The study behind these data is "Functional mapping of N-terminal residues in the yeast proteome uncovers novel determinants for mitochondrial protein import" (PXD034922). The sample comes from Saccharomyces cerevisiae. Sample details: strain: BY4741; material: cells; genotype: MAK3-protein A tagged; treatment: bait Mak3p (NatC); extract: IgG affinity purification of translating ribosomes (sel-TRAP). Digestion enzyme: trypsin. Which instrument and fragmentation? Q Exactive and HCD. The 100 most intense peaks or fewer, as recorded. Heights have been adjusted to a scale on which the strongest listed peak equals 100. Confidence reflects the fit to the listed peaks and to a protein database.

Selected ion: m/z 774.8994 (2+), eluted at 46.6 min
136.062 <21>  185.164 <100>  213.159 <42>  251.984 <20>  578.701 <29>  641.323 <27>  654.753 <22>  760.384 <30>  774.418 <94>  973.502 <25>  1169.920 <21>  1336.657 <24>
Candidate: LVEFSNVNELQEK
Confidence in the match: 90%
Next best: none found
Modified residues: none; Formula: C68H109N17O24; Monoisotopic mass: 1547.7831 Da; Mass error: +0.7 ppm; Share of listed intensity explained: 49%; From protein: Protein MLP2 (MLP2, P40457); Organism: Saccharomyces cerevisiae; Precursor neutral mass: 1547.784 Da
Peak annotations: a2 (185.164), b2 (213.159), y6 (760.384), y8 (973.502), y11 (1336.657)